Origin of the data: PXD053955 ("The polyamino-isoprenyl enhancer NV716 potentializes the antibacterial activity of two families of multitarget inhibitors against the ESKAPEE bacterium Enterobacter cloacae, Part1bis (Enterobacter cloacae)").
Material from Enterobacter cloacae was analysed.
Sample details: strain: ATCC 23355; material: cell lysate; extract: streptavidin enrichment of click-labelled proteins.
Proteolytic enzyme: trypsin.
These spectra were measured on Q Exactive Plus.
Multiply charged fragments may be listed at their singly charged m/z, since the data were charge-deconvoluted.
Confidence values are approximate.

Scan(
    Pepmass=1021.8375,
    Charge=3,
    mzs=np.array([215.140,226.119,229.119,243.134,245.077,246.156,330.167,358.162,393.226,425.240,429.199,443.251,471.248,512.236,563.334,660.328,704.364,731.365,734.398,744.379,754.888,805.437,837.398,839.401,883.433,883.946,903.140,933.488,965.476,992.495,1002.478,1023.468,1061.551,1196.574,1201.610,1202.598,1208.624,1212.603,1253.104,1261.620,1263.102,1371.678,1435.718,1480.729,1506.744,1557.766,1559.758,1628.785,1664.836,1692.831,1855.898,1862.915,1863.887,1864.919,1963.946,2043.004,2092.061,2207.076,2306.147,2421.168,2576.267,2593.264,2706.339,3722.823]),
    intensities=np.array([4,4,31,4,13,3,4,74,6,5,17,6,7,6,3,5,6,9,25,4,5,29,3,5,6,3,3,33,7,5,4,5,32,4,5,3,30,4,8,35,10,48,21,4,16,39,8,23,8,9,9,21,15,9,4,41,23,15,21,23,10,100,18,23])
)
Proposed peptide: IDEIATDVDKTPHAWYFQQAGNGIFAR [0.99]
Molecular formula: C139H203N37O42; Monoisotopic mass: 3062.4886 Da; Error: +0.7 ppm; Species: Enterobacter cloacae; Precursor neutral mass: 3062.491 Da
Peak labels: y2 at 246.156, y3 at 393.226, y5 at 563.334, y7 at 734.398, y8 at 805.437, y9 at 933.488, y10 at 1061.551, y11 at 1208.624, y12 at 1371.678, y13 at 1557.766, y14 at 1628.785, y15²⁺ at 883.433, y16 at 1862.915, y17 at 1963.946, y18 at 2092.061, y19 at 2207.076, y20 at 2306.147, y21 at 2421.168, y22²⁺ at 1261.620, y23 at 2593.264, y24 at 2706.339, b2 at 229.119, b3 at 358.162, b4 at 471.248, b11 at 1201.610, b13 at 1435.718, b14 at 1506.744, b15 at 1692.831, b16 at 1855.898, y21-NH3²⁺ at 1202.598, y22-NH3²⁺ at 1253.104, y23-NH3 at 2576.267, a3 at 330.167, a4 at 443.251, a15 at 1664.836, internal EI-CO at 215.140, internal EI at 243.134, internal DE at 245.077, internal DEIA at 429.199